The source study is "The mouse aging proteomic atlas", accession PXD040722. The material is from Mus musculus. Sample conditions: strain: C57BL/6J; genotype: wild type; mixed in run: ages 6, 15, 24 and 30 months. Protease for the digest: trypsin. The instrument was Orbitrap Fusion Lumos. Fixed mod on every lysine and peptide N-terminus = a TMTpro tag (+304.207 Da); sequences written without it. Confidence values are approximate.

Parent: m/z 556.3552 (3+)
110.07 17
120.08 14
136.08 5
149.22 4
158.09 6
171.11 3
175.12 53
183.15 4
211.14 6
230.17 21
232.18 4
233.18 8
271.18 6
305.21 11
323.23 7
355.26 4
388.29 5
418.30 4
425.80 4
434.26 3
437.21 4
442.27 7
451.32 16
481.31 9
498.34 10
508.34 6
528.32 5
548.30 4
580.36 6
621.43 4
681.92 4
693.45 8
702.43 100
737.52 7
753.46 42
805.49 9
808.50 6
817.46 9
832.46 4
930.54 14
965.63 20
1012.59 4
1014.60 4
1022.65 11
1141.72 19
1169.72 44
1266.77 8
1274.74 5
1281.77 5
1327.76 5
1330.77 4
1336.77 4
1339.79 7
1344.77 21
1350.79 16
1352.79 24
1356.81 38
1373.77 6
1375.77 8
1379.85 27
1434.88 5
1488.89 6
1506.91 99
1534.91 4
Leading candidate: KLDGFPLLR
Conf.: high
Lower-ranked matches: none
Chemical formula: C66[13C]14H133N15[15N]4O18
Theoretical neutral mass: 1666.0427 Da
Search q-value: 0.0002
Precursor neutral mass: 1666.044 Da
Annotated peaks: y_1 175.12, y_4 498.34, y_6 702.43, y_7 817.46, y_8 930.54, b_1 737.52, b_2²⁺ 425.80, b_3 965.63, b_4 1022.65, b_5 1169.72, b_6 1266.77, b_7 1379.85, y_1-NH3 158.09, y_2-NH3 271.18, y_4-NH3 481.31, b_7-NH3²⁺ 681.92, a_5 1141.72, int PL-CO 183.15, int PL 211.14, immonium F 120.08, tag ion 305.21